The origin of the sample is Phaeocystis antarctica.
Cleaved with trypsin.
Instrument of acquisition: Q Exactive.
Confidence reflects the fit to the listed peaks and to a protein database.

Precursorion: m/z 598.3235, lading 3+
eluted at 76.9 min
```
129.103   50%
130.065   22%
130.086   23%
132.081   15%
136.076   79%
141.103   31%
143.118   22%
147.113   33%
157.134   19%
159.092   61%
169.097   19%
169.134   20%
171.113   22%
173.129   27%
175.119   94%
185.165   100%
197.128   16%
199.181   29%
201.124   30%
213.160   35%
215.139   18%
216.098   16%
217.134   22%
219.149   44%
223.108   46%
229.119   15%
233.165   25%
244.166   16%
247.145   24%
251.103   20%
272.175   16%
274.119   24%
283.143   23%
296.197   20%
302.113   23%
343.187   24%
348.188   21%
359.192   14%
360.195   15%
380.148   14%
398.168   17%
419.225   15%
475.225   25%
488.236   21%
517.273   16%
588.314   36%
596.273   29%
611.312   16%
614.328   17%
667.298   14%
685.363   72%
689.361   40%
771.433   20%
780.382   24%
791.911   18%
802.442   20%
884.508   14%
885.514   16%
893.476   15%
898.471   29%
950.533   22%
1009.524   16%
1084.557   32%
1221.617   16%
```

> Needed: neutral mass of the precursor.
From (m/z − 1.00728) × 3 we get 1791.949 Da.

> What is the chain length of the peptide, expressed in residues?
It has 16 residues.

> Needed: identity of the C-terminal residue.
R, arginine.

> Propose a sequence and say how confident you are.
VIM[+15.9949]IVHWGGVPANLDR - confident

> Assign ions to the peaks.
imm(W) (159.092) | y1 (175.119) | a2 (185.165) | b2 (213.160) | b3-CH4SO (296.197) | y6²⁺ (343.187) | b3 (360.195) | y4 (517.273) | y5 (588.314) | y11²⁺ (611.312) | y6 (685.363) | y9 (898.471) | b9 (1009.524) | y10 (1084.557) | y11 (1221.617)

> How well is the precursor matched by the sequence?
Theoretical m/z = 598.3224, thus error = +1.8 ppm.